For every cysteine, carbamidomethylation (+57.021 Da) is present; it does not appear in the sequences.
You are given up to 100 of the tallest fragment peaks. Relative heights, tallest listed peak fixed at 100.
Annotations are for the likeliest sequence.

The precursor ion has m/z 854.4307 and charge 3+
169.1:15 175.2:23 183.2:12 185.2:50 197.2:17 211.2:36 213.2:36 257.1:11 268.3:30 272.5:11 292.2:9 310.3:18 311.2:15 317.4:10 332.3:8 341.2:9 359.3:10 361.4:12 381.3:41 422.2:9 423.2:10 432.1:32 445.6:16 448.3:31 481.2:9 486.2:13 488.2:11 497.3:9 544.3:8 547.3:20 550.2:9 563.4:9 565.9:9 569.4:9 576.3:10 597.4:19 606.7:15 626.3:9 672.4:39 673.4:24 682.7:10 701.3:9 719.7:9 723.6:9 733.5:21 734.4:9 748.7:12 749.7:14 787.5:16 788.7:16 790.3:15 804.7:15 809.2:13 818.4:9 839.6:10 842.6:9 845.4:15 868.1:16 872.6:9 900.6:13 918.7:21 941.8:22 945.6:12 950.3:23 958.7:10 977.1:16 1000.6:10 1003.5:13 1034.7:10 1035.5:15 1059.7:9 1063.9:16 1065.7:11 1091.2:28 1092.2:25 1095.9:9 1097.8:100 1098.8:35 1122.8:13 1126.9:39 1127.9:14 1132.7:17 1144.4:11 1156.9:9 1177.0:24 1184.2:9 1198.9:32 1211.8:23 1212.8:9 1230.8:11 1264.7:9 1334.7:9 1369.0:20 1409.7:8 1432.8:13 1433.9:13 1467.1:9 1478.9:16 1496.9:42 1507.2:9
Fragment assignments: y1 +R 175.2, y3 +AA 317.4, y4 +Q 445.6, y5 +V 544.3, y7 +GA 672.4, y8 +D 787.5, y10 +NV 1000.6, y11 +P 1097.8, y12 +T 1198.9, y14 +GL 1369.0, y17^2 +GDH 839.6, y18^2 +G 868.1, y19^2 +M(ox) 941.8, y20^2 +A 977.1, y21^2 +D 1034.7, y22^2 +L 1091.2, y23^2 +A 1126.9, b2 +LP 211.2, b3 +V 310.3, b4 +A 381.3, b14^2 682.7, b19^2 945.6, a2 183.2, b12^2 or y6-H2O 597.4, y11 13C 1098.8
First choice: LPVALDAM(ox)GGDHGLTPNVDGAVQAAR
Confidence: 0.99
Modifications: oxidation on M8; Elemental formula: C108H177N33O37S; Explained intensity: 36%; Bond coverage: 18 of 25; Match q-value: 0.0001; Protein match: Phosphate acyltransferase (plsX, Q46578); Location: 18-43; Order not shown by the fragments: L1-P2, G10-H12, G13-L14, N17-V18, G20-A21

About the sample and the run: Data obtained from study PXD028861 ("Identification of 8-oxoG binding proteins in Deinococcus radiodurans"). The sample under study is from Deinococcus radiodurans R1 = ATCC 13939 = DSM 20539. Conditions of this sample: strain: R1 (ATCC 13939); material: whole-cell lysate; genotype: wild type; treatment: 8-oxoG-modified RNA bait; medium: TGY; time: harvested at OD600 0.8; extract: RNA affinity pull-down eluate. Proteins were digested with trypsin. Dissociation method: HCD. MS2 resolution: low (0.5 m/z tolerance).